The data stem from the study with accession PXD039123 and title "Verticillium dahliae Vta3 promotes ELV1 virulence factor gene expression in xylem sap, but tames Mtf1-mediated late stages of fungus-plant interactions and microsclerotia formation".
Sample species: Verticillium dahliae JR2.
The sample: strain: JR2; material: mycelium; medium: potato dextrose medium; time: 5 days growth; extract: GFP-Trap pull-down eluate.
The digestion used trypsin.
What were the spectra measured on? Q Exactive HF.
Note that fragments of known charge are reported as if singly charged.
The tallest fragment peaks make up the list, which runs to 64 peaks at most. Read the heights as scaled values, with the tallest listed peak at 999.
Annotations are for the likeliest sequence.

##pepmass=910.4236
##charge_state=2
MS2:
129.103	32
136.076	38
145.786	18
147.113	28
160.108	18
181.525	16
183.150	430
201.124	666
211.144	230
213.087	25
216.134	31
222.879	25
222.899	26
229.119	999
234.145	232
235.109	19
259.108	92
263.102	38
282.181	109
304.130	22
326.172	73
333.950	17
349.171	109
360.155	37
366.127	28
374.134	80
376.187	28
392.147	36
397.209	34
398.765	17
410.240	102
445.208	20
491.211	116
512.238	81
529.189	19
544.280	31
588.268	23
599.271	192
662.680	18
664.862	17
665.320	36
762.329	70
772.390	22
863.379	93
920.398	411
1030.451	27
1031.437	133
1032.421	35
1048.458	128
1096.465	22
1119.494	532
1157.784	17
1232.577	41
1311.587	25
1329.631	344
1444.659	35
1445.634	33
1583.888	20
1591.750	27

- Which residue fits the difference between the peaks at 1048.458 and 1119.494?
  Gap: 71.036 | Match: alanine (A) | Residue mass: 71.037

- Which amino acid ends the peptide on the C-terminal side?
  That is lysine (K).

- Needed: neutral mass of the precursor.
  Evaluating 2 × (m/z − 1.00728) gives 1818.833 Da.

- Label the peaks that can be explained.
  147.113 → y1
234.145 → y2
349.171 → y3
512.238 → y4
599.271 → y5
762.329 → y6
863.379 → y7
920.398 → y8
1048.458 → y9
1119.494 → y10
1232.577 → y11
1329.631 → y12
665.320 → y12²⁺
1444.659 → y13
229.119 → b2
376.187 → b3
491.211 → b4
588.268 → b5
772.390 → b7
129.103 → y1-H2O
216.134 → y2-H2O
1030.451 → y9-H2O
1031.437 → y9-NH3
201.124 → a2
183.150 → int PI-CO
211.144 → int PI
213.087 → int DP
235.109 → int FD-CO
263.102 → int FD
282.181 → int PIA
326.172 → int DPI
360.155 → int FDP
366.127 → int SYD
374.134 → int EFD-H2O
392.147 → int EFD
397.209 → int DPIA
410.240 → int PIAQ
136.076 → Imm-Y

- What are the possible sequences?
  VEFDPIAQGTYSYDSK
Conf.: firm

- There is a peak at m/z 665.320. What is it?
  The annotation at m/z 665.320 is y12²⁺, which stands for the last 12 residues (PIAQGTYSYDSK), charge 2+.